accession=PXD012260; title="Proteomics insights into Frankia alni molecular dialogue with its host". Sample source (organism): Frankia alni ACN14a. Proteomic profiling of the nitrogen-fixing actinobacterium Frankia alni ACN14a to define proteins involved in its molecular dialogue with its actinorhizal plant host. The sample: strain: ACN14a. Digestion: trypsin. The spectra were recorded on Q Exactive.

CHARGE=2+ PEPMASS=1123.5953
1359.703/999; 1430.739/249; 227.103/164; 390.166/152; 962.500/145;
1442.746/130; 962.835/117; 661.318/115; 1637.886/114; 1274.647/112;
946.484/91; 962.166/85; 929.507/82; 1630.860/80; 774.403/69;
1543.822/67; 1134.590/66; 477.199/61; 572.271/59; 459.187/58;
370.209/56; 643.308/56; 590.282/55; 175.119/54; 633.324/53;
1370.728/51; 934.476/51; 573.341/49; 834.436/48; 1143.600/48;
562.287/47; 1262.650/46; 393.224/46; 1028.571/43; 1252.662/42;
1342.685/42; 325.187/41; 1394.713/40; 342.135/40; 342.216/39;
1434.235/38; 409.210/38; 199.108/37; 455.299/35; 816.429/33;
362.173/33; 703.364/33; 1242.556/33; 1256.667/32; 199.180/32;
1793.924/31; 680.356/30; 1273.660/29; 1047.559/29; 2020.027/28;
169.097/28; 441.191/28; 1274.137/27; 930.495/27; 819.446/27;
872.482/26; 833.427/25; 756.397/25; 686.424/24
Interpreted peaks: y1 +R 175.119 | y7 833.427 | y8 +T 934.476 | y9 +I 1047.559 | y10 +S 1134.590 | y12 +GA 1262.650 | y13 +P 1359.703 | y13++ 680.356 | y14 +A 1430.739 | y15 +L 1543.822 | y16 +S 1630.860 | y17 +Y 1793.924 | y19 +PE 2020.027 | b6 703.364 | y13-NH3 1342.685 | a2 199.180 | int PEY 390.166 | int PEYS 477.199 | int PEYSL 590.282 | int PEYSLA 661.318
Possible peptides:
  LIPEYSLAPGASITWNGSTLR (99%)
Formula: C102H160N26O31
Calculated mass: 2245.1743 Da
Error: +0.8 ppm
Matched intensity: 48%
Bond coverage: 12 of 20
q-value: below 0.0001
From protein: Camphor 5-monooxygenase (P450cam) (FRAAL3826, Q0RJ44)
Location: 379-399
Neutral mass: 2245.176 Da